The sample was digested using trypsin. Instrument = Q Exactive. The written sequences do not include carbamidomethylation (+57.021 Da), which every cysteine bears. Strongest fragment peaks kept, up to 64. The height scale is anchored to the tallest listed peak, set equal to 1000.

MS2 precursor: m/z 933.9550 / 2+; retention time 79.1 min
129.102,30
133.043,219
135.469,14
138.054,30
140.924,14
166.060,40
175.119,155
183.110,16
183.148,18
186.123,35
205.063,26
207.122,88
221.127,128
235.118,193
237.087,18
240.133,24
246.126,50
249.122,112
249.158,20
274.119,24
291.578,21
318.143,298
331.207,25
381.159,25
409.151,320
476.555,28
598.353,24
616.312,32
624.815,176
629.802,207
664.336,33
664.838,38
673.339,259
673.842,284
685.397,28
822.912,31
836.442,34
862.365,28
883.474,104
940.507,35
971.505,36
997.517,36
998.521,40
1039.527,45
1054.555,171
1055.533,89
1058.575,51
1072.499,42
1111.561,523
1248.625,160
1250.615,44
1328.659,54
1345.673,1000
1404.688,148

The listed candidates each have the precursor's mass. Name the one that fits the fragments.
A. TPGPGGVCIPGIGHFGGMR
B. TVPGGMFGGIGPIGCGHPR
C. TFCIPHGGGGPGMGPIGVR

Answer: C

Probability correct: 99%
Annotated peaks: 175.119 -> y1; 331.207 -> y3; 883.474 -> y9; 940.507 -> y10; 997.517 -> y11; 1054.555 -> y12; 1111.561 -> y13; 1248.625 -> y14; 624.815 -> y14^2; 1345.673 -> y15; 673.339 -> y15^2; 249.122 -> b2; 409.151 -> b3; 1328.659 -> y15-17; 221.127 -> a2; 381.159 -> a3; 207.122 -> int PH-28; 235.118 -> int PH; 246.126 -> int CI-28; 274.119 -> int CI; 133.043 -> C(cam) immonium; 673.842 -> y15^2+i; 998.521 -> y11+i